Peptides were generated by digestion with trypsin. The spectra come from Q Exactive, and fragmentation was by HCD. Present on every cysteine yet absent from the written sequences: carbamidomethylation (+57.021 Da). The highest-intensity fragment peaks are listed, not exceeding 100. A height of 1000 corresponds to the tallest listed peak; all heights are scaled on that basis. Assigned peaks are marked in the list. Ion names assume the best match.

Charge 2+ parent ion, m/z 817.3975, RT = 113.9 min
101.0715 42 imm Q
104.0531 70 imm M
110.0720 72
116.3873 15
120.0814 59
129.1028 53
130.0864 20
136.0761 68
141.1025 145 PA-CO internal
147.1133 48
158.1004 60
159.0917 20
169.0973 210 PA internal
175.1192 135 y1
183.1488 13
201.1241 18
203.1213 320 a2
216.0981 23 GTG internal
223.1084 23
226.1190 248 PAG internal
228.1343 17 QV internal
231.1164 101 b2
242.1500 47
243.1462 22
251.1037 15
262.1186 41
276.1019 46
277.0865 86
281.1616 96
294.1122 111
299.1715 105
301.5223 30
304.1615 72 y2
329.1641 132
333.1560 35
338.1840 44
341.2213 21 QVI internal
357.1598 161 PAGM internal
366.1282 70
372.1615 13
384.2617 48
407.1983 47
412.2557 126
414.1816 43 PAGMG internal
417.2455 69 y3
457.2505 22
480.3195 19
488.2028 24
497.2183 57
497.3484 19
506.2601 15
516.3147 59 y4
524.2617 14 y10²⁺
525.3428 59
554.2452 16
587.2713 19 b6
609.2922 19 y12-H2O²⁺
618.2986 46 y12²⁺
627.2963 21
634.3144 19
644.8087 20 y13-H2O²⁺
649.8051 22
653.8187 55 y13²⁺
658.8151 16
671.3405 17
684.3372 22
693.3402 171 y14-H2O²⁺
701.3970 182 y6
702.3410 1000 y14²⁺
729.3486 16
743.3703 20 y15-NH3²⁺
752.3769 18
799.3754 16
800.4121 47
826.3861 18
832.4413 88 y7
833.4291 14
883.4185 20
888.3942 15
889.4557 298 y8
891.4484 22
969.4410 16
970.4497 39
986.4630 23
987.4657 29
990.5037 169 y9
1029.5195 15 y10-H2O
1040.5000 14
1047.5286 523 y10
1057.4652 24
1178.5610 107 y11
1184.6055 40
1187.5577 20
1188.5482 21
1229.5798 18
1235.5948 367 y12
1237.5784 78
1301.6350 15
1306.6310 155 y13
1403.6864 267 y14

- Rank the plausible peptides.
  MVPAGMGTGMGQVIER
Confidence: 99%

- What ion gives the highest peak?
  m/z 702.3410 corresponds to y14²⁺, i.e. the last 14 residues (PAGMGTGMGQVIER), charge 2+.